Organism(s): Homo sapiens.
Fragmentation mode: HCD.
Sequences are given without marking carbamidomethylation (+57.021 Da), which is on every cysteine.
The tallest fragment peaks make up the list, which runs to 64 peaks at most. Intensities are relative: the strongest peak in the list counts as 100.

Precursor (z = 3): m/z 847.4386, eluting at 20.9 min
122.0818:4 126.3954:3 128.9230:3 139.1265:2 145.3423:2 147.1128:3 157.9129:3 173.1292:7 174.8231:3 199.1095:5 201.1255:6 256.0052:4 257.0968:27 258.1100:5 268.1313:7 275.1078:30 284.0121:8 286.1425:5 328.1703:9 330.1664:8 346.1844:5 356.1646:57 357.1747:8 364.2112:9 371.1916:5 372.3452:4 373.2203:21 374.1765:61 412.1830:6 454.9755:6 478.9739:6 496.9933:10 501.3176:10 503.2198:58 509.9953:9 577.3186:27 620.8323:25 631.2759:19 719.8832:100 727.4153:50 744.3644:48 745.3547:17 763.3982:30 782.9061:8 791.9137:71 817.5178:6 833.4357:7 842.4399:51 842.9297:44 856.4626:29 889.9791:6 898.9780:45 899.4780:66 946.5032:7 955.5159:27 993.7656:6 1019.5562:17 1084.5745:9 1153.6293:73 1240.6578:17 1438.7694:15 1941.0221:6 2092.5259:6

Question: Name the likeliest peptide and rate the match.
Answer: (+42.01)-MTVEQLLTGSPTSPTVEPEKPTR (99%)

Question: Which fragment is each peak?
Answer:
173.1292,int TV-CO
199.1095,int PT
201.1255,int TV
257.0968,b2-H2O
258.1100,int EQ
268.1313,int SPT-H2O
275.1078,b2
286.1425,int SPT
330.1664,int TVE
346.1844,a3
356.1646,b3-H2O
364.2112,y6++
373.2203,y3
374.1765,b3
501.3176,y4
503.2198,b4
577.3186,y10++
620.8323,y11++
631.2759,b5
719.8832,y13++
727.4153,y6
744.3644,b6
763.3982,y14++
782.9061,y15-H2O++
791.9137,y15++
833.4357,y16-H2O++
842.4399,y16++
856.4626,y7
889.9791,y17-H2O++
898.9780,y17++
899.4780,y17++ 13C
946.5032,y18-H2O++
955.5159,y8
1019.5562,y19++
1153.6293,y10
1240.6578,y11
1438.7694,y13